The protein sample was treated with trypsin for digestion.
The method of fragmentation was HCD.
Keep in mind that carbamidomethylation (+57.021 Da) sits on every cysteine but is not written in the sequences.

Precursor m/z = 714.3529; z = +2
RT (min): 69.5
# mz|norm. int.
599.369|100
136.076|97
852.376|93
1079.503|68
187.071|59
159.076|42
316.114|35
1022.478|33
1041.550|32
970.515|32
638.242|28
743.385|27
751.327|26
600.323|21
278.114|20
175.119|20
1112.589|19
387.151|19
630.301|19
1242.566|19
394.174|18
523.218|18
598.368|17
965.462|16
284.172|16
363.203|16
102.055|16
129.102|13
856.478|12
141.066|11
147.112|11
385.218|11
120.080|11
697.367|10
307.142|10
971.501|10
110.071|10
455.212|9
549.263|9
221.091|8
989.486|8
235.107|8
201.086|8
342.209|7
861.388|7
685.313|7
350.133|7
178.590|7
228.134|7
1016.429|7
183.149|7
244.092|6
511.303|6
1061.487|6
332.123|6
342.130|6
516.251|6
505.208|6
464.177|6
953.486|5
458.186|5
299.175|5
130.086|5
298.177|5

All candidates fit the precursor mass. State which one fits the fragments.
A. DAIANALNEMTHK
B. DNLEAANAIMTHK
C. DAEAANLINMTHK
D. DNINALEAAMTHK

DAEAANLINMTHK, candidate C.

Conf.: very high, 99%
Fragment assignments:
187.071 → b2
159.076 → a2
316.114 → b3
1041.550 → y9
970.515 → y8
743.385 → y6
1112.589 → y10
387.151 → b4
630.301 → y5
284.172 → y2
102.055 → immonium E
129.102 → y1-H2O
856.478 → y7
147.112 → y1
385.218 → y3
110.071 → immonium H
685.313 → b7
516.251 → y4
953.486 → y8-NH3
458.186 → b5
130.086 → y1-NH3
Further peaks fit a co-eluting peptide: GEYGGITLDESCK, charge 2, m/z 714.82; its peaks: y2 307.142, b3 350.133, y3 394.174, b5 464.177, y4 523.218, y5 638.242, y6 751.327, y7 852.376, y8 965.462, y9 1022.478, y10 1079.503, y11 1242.566